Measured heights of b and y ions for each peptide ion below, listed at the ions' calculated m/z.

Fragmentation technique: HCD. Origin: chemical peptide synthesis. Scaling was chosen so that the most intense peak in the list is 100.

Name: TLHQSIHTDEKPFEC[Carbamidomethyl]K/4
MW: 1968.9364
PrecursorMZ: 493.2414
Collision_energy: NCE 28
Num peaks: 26
147.1128 4 y1
215.1390 13 b2
307.1435 11 y2
340.6573 24 y5 2+
352.1979 8 b3
404.7047 2 y6 2+
409.2194 6 b7 2+
430.8643 6 y10 3+
436.1860 2 y3
459.7432 2 b8 2+
463.2370 2 b12 3+
469.2260 14 y7 2+
497.5696 4 y12 3+
512.2598 3 b13 3+
517.2567 12 b9 2+
526.7395 3 y8 2+
540.2559 10 y13 3+
555.2740 3 b14 3+
567.2885 5 b5
577.2634 18 y9 2+
581.7780 6 b10 2+
583.2545 6 y4
585.9421 100 y14 3+
645.7928 9 y10 2+
680.3073 17 y5
745.8508 3 y12 2+

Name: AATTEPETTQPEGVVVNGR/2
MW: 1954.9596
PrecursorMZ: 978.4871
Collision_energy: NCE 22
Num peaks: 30
175.1190 1 y1
232.1404 7 y2
244.1292 3 b3
345.1768 3 b4
346.1833 20 y3
445.2518 17 y4
474.2195 41 b5
544.3202 24 y5
571.2722 1 b6
643.3886 1 y6
741.8810 100 y14 2+
801.3625 7 b8
806.4023 7 y15 2+
829.4526 2 y8
856.9261 8 y16 2+
902.4102 8 b9
907.4500 11 y17 2+
926.5054 87 y9
942.9685 1 y18 2+
1030.4688 27 b10
1054.5640 19 y10
1155.6117 15 y11
1256.6593 12 y12
1385.7019 3 y13
1412.6539 8 b14
1482.7546 97 y14
1511.7224 4 b15
1610.7908 5 b16
1611.7972 10 y15
1724.8337 2 b17

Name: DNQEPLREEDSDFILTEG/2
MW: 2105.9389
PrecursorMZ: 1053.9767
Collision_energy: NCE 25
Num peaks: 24
205.0819 11 y2
306.1296 45 y3
358.1357 6 b3
419.2137 38 y4
487.1783 12 b4
532.2977 7 y5
657.2839 3 b11 2+
679.3661 2 y6
714.7973 45 b12 2+
788.3315 100 b13 2+
844.8735 82 b14 2+
853.4163 5 b7
881.4251 2 y8
901.4156 41 b15 2+
951.9395 37 b16 2+
982.4589 2 b8
1016.4607 7 b17 2+
1111.5015 7 b9
1226.5284 6 b10
1313.5604 3 b11
1410.6383 2 y12
1428.5874 6 b12
1575.6558 4 b13
1688.7399 1 b14

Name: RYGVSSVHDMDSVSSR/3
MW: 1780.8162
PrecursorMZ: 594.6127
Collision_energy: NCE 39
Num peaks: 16
175.1190 96 y1
349.1830 12 y3
443.7301 18 b8 2+
448.2514 11 y4
476.2616 11 b4
501.2436 46 b9 2+
517.2220 16 y9 2+
535.2834 80 y5
563.2936 13 b5
624.2773 10 b11 2+
650.3104 100 y6
650.3256 100 b6
749.3940 82 b7
781.3509 62 y7
896.3778 76 y8
1033.4368 16 y9

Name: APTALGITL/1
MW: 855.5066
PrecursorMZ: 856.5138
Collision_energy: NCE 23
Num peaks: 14
169.0972 1 b2
233.1496 2 y2
270.1448 4 b3
341.1819 7 b4
346.2336 1 y3
403.2551 1 y4
454.2660 29 b5
511.2875 29 b6
516.3392 8 y5
587.3763 5 y6
624.3715 100 b7
688.4240 2 y7
725.4192 33 b8
785.4767 2 y8